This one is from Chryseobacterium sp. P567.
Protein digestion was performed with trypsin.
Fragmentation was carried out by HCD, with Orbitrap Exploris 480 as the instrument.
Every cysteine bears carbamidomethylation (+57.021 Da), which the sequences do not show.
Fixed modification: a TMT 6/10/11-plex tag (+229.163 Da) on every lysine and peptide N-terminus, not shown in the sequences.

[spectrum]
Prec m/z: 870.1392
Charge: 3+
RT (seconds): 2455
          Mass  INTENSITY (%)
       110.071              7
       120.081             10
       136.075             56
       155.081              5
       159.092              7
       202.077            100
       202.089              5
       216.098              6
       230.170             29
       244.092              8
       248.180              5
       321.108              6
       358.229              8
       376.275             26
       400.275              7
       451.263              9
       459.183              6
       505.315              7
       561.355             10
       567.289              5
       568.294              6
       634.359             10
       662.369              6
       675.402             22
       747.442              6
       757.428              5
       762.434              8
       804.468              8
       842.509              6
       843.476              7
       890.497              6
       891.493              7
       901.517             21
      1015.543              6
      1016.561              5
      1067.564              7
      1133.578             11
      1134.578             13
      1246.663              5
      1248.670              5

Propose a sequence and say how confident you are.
{"QFGISQQDLYALNPGLEEK": "near certain"}

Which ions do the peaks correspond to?
imm F: 120.081
imm Y: 136.075
internal PG: 155.081
internal SQ: 216.098
whole tag: 230.170
internal QD: 244.092
b1: 358.229
y1: 376.275
y6++: 451.263
internal SQQD: 459.183
y2: 505.315
y3: 634.359
b4: 675.402
y4: 747.442
b5: 762.434
y5: 804.468
b6: 890.497
y6: 901.517
b8: 1133.578
b8 iso1: 1134.578
b9: 1246.663

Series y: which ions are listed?
y1, y2, y3, y4, y5 and y6.